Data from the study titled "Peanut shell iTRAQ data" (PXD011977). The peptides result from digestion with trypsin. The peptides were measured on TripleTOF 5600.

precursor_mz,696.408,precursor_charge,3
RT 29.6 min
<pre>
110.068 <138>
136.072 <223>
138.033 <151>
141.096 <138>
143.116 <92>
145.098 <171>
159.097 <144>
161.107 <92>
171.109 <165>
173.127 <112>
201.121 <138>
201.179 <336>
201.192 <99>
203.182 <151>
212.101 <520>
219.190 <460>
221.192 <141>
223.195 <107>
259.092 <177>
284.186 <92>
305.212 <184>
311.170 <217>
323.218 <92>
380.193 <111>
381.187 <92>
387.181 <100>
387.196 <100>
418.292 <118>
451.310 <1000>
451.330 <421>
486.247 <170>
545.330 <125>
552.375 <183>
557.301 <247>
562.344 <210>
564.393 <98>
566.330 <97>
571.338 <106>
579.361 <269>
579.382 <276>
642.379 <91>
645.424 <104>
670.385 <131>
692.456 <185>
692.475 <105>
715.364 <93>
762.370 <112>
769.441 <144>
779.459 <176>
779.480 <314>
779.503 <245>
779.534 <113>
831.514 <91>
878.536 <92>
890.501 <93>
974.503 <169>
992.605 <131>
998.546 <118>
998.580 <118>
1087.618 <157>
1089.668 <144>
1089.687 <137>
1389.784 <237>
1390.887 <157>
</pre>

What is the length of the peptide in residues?
18 residues.

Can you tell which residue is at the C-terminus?
K, that is, lysine.

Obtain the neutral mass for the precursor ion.
2086.202 Da, obtained as 3 × (m/z − 1.00728).

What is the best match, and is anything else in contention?
VALGTDIVSAAPNVSLQK(itraq8) [near certain]

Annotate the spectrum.
mz,ion
451.310,y1
579.382,y2
692.456,y3
779.503,y4
992.605,y6
1089.668,y7
545.330,y7++
557.301,b6
670.385,b7
769.441,b8
998.546,b11
562.344,y2-NH3
143.116,a2
642.379,a7
311.170,internal PNV
305.212,tag ion

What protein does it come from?
Glutaredoxin-dependent peroxiredoxin (Ahy_B04g069410, A0A444ZCL3), residues 35 to 52; number of other genes with the same peptide: 1.

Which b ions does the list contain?
b6, b7, b8 and b11.

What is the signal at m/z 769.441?
The peak at m/z 769.441 is b8: the first 8 residues (VALGTDIV), charge 1+.